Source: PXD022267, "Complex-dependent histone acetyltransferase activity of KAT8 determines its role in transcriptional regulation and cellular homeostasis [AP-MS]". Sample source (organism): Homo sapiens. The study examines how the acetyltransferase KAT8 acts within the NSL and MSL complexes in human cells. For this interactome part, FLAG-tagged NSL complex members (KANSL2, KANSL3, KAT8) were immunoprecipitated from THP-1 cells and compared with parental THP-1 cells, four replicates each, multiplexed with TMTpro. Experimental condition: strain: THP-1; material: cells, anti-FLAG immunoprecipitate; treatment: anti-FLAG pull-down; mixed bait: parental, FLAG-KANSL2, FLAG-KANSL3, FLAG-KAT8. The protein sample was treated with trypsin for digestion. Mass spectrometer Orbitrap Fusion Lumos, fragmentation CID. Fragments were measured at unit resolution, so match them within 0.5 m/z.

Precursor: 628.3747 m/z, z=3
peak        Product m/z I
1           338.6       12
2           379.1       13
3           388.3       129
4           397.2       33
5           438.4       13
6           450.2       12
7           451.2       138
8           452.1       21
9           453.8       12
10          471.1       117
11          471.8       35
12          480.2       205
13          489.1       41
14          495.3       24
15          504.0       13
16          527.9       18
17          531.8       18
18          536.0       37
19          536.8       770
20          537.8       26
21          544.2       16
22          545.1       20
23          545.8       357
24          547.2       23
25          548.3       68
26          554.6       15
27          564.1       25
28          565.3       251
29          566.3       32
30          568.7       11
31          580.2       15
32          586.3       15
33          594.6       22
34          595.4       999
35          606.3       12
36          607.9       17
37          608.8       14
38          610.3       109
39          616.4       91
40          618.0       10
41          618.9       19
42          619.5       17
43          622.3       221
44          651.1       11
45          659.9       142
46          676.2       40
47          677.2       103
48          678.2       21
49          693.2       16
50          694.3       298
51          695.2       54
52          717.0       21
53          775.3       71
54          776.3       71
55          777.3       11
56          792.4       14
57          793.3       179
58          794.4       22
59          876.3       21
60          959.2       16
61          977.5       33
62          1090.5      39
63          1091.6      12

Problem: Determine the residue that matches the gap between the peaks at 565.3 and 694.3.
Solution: Spacing 129.0 -> glutamate (E), residue mass 129.0.

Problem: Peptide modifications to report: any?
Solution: Yes. Mods: a TMTpro tag on the N-terminus and a TMTpro tag on K12.

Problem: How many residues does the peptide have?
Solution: Length: 12 residues.

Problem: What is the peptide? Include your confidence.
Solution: [+304.2071]-GVNTVTTLVENK[+304.2071]
Confidence in the match: 0.99

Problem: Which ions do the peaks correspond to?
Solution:
mz,ion
388.3,b5++ or y4-H2O++
397.2,y4++
451.2,y1+
452.1,y1+ isotope
480.2,b7-H2O++
495.3,y6-H2O++
536.8,b8-H2O++
545.8,b8++
548.3,y2-NH3+
565.3,y2+
566.3,y2+ isotope
595.4,b9++
622.3,parent-H2O+++
659.9,b10++
677.2,y3-NH3+
678.2,y3-NH3+ isotope
694.3,y3+
695.2,y3+ isotope
717.0,b11++
793.3,y4+
794.4,y4+ isotope
876.3,b6+
977.5,b7+
1090.5,b8+
1091.6,b8+ isotope

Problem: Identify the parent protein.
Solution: Large ribosomal subunit protein eL8 (RPL7A, P62424), residues 139 to 150.

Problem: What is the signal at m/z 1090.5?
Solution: The peak at m/z 1090.5 is assigned to b8+, which represents the first 8 residues (GVNTVTTL), charge 1+.

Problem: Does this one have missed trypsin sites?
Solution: None present.